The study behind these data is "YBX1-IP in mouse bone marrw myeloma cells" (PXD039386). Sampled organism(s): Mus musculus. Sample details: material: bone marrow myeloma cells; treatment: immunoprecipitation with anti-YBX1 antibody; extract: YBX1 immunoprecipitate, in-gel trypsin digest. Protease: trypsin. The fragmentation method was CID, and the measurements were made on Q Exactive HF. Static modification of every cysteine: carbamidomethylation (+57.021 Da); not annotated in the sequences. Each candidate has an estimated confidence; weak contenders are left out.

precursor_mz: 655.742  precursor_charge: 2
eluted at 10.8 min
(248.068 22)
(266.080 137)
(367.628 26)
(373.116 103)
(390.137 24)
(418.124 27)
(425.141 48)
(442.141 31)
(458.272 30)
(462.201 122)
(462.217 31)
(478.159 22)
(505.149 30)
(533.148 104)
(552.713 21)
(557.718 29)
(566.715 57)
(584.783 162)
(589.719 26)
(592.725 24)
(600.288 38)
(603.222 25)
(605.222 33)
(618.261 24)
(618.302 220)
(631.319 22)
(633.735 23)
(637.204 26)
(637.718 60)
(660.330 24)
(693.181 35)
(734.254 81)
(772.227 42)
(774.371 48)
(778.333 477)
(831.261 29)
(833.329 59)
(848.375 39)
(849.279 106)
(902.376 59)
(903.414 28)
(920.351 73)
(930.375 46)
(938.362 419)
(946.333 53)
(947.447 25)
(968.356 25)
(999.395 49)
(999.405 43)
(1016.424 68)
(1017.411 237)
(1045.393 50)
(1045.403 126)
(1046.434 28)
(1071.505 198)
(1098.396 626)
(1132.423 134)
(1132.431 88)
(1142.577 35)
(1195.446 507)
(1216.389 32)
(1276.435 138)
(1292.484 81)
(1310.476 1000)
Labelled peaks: 266.080 -> y2, 462.201 -> y4, 618.302 -> y5, 778.333 -> y6, 938.362 -> y7, 1098.396 -> y8, 1195.446 -> y9, 373.116 -> b3, 533.148 -> b4, 693.181 -> b5, 849.279 -> b6, 425.141 -> b6++, 946.333 -> b7, 1045.403 -> b8, 1132.431 -> b9, 566.715 -> b9++, 248.068 -> y2-H2O, 600.288 -> y5-H2O, 920.351 -> y7-H2O, 589.719 -> y9-NH3++, 831.261 -> b6-H2O, 557.718 -> b9-H2O++, 505.149 -> a4, 1017.411 -> a8, 1310.476 -> prec, 418.124 -> internal PCC, 637.204 -> internal CCCR, 734.254 -> internal PCCCR
Candidate: DPCCCRPVSC
Est. probability: 99%
Elemental formula: C48H79N17O18S4
Intensity explained: 73%
Cleavages seen: 9 of 9
Precursor neutral mass: 1309.469 Da
Order not shown by the fragments: none